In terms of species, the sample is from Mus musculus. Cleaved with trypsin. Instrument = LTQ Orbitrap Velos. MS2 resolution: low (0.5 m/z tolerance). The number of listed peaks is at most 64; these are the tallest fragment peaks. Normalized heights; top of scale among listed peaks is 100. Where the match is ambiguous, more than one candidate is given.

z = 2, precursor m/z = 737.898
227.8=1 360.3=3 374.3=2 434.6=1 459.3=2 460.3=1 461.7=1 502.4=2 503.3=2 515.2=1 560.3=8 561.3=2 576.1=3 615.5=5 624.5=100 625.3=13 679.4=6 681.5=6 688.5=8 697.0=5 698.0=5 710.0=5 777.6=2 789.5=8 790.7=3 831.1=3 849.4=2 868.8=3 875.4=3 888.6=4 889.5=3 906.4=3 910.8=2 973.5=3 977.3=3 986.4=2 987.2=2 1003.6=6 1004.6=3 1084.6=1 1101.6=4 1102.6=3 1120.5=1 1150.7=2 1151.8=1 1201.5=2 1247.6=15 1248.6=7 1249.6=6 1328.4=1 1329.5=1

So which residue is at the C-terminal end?
K = lysine.

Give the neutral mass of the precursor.
Using (m/z − 1.00728) × 2, the mass is 1473.781 Da.

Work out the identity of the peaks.
ion	m/z
y3	374.3
y5	560.3
y5 isotope	561.3
y10^2+	576.1
y11-H2O^2+	615.5
y11^2+	624.5
y6	688.5
y7	789.5
y7 isotope	790.7
y8	888.6
y9	1003.6
y9 isotope	1004.6
b10-NH3	1084.6
b10	1101.6
b10 isotope	1102.6
y10	1150.7
y10 isotope	1151.8
y11	1247.6
y11 isotope	1248.6

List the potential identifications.
NLPFDVTKGEVQK
Estimated confidence: high, 99%

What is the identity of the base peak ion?
The peak at m/z 624.5 belongs to y11^2+, i.e. the last 11 residues (PFDVTKGEVQK), charge 2+.

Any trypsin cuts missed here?
The missed-cleavage count is 1, with no cut after K8.

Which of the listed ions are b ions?
b10.